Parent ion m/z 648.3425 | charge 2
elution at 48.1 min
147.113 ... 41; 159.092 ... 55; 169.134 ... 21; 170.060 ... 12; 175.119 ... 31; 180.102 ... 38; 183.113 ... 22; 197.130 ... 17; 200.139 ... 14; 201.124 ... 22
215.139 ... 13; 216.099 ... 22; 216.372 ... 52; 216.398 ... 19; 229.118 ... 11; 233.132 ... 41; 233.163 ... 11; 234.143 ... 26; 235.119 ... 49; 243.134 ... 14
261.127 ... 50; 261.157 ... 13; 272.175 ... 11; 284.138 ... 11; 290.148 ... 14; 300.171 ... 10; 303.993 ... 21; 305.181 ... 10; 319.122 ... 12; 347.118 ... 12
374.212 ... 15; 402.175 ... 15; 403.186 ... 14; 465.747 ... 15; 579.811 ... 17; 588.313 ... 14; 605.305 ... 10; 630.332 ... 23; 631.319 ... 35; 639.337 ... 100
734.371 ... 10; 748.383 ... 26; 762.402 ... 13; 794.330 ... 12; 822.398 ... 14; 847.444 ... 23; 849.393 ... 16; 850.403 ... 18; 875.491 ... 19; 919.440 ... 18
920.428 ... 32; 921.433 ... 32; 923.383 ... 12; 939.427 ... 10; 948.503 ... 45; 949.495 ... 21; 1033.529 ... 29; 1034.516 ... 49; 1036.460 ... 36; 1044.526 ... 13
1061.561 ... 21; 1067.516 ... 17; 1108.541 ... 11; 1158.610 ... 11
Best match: HPWIAGDTALSK, probability 99%
Backbone bonds with an ion: 6 of 11
Taxon: Bos taurus
Residues the ladder does not order: A5-L10
Assignments: {"y1": 147.113, "immonium W": 159.092, "y2": 234.143, "b2": 235.119, "b3-H2O": 403.186, "y11^2": 579.811, "prec-H2O^2": 639.337, "y8": 762.402, "y9": 875.491, "b10-H2O": 1044.526, "y10": 1061.561, "y11": 1158.610}

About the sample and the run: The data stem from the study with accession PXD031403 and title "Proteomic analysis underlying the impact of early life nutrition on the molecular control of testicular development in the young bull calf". Sampled organism(s): Bos taurus. Experimental condition: material: testes parenchyma. Cleavage enzyme: trypsin. Instrument: Q Exactive (fragmentation by HCD).